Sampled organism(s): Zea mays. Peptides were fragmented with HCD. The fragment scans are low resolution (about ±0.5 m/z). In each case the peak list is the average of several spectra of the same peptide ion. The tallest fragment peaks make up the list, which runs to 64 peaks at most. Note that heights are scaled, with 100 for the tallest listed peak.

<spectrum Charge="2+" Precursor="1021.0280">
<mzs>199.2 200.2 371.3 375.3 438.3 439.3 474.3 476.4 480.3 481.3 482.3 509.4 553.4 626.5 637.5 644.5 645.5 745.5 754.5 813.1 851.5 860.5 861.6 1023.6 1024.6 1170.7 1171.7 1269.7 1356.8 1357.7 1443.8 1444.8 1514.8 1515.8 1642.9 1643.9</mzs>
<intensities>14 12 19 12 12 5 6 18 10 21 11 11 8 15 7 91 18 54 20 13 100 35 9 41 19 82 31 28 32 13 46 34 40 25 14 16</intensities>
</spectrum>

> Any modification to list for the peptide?
Negative.

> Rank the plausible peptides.
VTVVQASSVFYDTPATLDK
Assignment confidence: near certain

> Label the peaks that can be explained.
* 375.3 = y3+
* 476.4 = y4+
* 644.5 = y6+
* 745.5 = y7+
* 860.5 = y8+
* 1023.6 = y9+
* 1170.7 = y10+
* 1269.7 = y11+
* 1356.8 = y12+
* 1443.8 = y13+
* 1514.8 = y14+
* 1642.9 = y15+
* 813.1 = y15-H2O++
* 509.4 = b5-H2O+
* 754.5 = b8-H2O+
* 371.3 = a4+
* 626.5 = y6-H2O+ or y11-H2O++
* 645.5 = y6+ isotope
* 861.6 = y8+ isotope
* 1024.6 = y9+ isotope
* 1171.7 = y10+ isotope
* 1357.7 = y12+ isotope
* 1444.8 = y13+ isotope
* 1515.8 = y14+ isotope
* 1643.9 = y15+ isotope

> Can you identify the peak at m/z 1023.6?
m/z 1023.6 is labelled y9+, which refers to the last 9 residues (YDTPATLDK), charge 1+.